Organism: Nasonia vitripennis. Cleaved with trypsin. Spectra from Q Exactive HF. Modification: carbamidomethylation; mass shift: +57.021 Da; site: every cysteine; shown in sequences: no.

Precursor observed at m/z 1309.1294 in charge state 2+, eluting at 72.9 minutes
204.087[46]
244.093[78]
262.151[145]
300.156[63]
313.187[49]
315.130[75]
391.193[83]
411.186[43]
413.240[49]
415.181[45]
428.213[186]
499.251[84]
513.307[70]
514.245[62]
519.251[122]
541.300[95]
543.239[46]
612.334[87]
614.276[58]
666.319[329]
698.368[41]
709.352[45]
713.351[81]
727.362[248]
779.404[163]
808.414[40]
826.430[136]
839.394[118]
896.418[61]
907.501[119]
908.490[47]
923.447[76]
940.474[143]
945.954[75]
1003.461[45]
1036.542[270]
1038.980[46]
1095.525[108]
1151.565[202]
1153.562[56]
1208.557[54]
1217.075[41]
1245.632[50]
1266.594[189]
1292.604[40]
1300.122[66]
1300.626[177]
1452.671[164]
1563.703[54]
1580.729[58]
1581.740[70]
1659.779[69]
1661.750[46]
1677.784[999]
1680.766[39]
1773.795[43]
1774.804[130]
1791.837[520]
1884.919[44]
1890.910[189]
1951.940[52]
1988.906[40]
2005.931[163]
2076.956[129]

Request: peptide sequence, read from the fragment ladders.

Taking the precursor at m/z 1309.1294 with its charge of 2+, we get a neutral mass of 2616.244 Da.

y-ion ladder, read starting at the C-terminus, from H2O plus a proton (19.018):
y2 262.151: +243.133 = a gap consistent with D + K, or R + S
y3 391.193: +129.042 = E
y4 519.251: +128.058 = Q
y5 666.319: +147.068 = F
y6 779.404: +113.085 = L/I
y7 907.501: +128.097 = K
y8 1036.542: +129.041 = E
y9 1151.565: +115.023 = D
y10 1266.594: +115.029 = D
y11 1452.671: +186.077 = W
y12 1580.729: +128.058 = Q
y13 1677.784: +97.055 = P
y14 1791.837: +114.053 = N
y15 1890.910: +99.073 = V
y16 2005.931: +115.021 = D
y17 2076.956: +71.025 = A
From the final y ion to the full peptide (MH+): 540.30 = a stretch of undetermined residues

b series from the N-terminal end, starting value H+ (1.007):
b? 313.187: +312.180 = a stretch of undetermined residues
b? 428.213: +115.026 = D
b? 541.300: +113.087 = L/I
b? 612.334: +71.034 = A
b? 727.362: +115.028 = D
b? 826.430: +99.068 = V
b? 940.474: +114.044 = N
b? 1951.940: +1011.466 = a stretch of undetermined residues

These steps get as far as [312.180]DLADVNPQWDDEKLFQE[243.133], leaving the gaps open. L is written for L/I.

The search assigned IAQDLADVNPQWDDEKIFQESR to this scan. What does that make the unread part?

Gap 312.180 -> IAQ (312.180)
Gap 243.133 -> SR (243.133)
The peptide's calculated mass is 2616.246 Da.

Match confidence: 99%
Interpreted peaks: int QD 244.093, y2 262.151, int DLA 300.156, b3 313.187, int AQD 315.130, y3 391.193, b4-17 411.186, int DLAD 415.181, b4 428.213, y4 519.251, b5 541.300, b6 612.334, y5 666.319, b7-18 709.352, b7 727.362, y6 779.404, b8-18 808.414, b8 826.430, y13(2+) 839.394, y14(2+) 896.418, y7 907.501, b9-17 923.447, b9 940.474, y15(2+) 945.954, y16(2+) 1003.461, y8 1036.542, y17(2+) 1038.980, y18(2+) 1095.525, y9 1151.565, y20-17(2+) 1208.557, y20(2+) 1217.075, y10 1266.594, parent-18(2+) 1300.122, parent-17(2+) 1300.626, y11 1452.671, b14-18 1563.703, y12 1580.729, y12 iso1 1581.740, y13-18 1659.779, y13 1677.784, y14-17 1774.804, y14 1791.837, y15 1890.910, b17 1951.940, y16-17 1988.906, y16 2005.931, y17 2076.956